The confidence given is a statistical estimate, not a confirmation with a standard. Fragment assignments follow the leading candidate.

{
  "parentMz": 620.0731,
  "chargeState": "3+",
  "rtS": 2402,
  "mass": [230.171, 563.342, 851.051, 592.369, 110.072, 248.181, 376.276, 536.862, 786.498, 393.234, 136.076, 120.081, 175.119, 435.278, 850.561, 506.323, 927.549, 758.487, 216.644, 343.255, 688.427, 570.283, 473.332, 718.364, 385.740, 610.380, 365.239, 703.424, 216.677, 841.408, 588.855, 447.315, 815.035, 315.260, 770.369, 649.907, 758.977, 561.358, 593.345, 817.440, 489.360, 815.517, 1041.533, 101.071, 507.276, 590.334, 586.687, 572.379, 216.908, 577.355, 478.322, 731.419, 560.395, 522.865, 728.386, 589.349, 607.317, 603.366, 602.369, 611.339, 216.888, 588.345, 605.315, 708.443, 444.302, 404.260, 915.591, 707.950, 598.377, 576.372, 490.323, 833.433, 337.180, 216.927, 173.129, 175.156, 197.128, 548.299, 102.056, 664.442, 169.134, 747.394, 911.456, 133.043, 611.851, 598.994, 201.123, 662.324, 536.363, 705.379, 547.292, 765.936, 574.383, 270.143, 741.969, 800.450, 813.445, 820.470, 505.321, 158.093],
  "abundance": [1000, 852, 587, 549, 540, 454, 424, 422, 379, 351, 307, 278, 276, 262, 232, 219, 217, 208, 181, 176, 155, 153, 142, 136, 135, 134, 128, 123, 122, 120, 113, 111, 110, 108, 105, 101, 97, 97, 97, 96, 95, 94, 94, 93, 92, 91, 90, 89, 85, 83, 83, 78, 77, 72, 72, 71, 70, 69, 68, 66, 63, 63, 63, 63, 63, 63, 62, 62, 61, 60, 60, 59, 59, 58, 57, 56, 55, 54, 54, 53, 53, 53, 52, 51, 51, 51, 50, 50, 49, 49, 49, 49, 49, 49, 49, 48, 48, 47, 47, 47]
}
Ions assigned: 376.28 [y1], 447.32 [y2], 560.40 [y3], 786.50 [y5], 572.38 [y6++], 664.44 [y8++], 707.95 [y9++], 758.49 [y10++], 343.26 [b1], 444.30 [b2], 602.37 [b4], 536.86 [b6++], 649.91 [b8++], 741.97 [b10++], 576.37 [b7-H2O++], 315.26 [a1], 102.06 [imm(E)], 230.17 [whole tag]
Peptide matches: {"[TMT6plex]-LTSAIK[TMT6plex]PEIAK[TMT6plex]": "99%"}
PTMs: a TMT 6/10/11-plex tag on the N-terminus, a TMT 6/10/11-plex tag on K6 and a TMT 6/10/11-plex tag on K11; Chemical formula: C77[13C]12H155N16[15N]3O22; Calculated monoisotopic mass: 1857.1908 Da; Cleavages seen: 9 of 10; Protein: Granule associated Rac and RHOG effector 1 (Garre1, A0ABK0M298); Position in protein: 131-141

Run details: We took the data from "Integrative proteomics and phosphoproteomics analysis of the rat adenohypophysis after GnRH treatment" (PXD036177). The sample analysed here came from Rattus norvegicus. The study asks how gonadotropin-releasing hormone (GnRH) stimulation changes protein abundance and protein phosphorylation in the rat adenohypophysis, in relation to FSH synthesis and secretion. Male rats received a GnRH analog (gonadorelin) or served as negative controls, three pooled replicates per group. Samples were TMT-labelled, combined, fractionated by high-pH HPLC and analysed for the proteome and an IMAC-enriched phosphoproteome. Sample details: material: adenohypophysis; multiplexed conditions: negative control and GnRH (gonadorelin) treated. Proteins were cut into peptides with trypsin. For these measurements the instrument was Q Exactive HF and fragmentation was done by HCD.